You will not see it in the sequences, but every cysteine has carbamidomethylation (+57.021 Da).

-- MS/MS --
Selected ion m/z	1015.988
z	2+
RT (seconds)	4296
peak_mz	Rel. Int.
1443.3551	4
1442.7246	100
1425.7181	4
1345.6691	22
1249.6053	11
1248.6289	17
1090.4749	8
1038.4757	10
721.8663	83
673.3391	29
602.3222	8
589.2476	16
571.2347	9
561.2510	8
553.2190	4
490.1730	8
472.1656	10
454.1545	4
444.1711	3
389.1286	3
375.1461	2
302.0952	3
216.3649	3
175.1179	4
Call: TSGEDVPPPISSFDEANLR, 0.90
Elemental formula: C87H135N23O33
Monoisotopic mass: 2029.9593 Da
Cleavages seen: 8 of 18
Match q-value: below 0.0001
Observed mass: 2029.961 Da
Residues the ladder does not order: T1-E4, P9-I10, S11-D14, E15-L18
Fragment annotation: 175.1179 = y1 | 302.0952 = internal-GED | 375.1461 = b4 | 389.1286 = internal-SGED | 472.1656 = b5-18 | 490.1730 = b5 | 561.2510 = a6 | 571.2347 = b6-18 | 589.2476 = b6 | 602.3222 = y5 | 673.3391 = y12(2+) | 721.8663 = y13(2+) | 1038.4757 = y9 | 1248.6289 = y11 | 1345.6691 = y12 | 1425.7181 = y13-17 | 1442.7246 = y13

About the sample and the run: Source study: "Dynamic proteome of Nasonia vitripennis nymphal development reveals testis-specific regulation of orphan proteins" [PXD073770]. organism=Nasonia vitripennis. The digestion used trypsin. Which instrument? Q Exactive HF.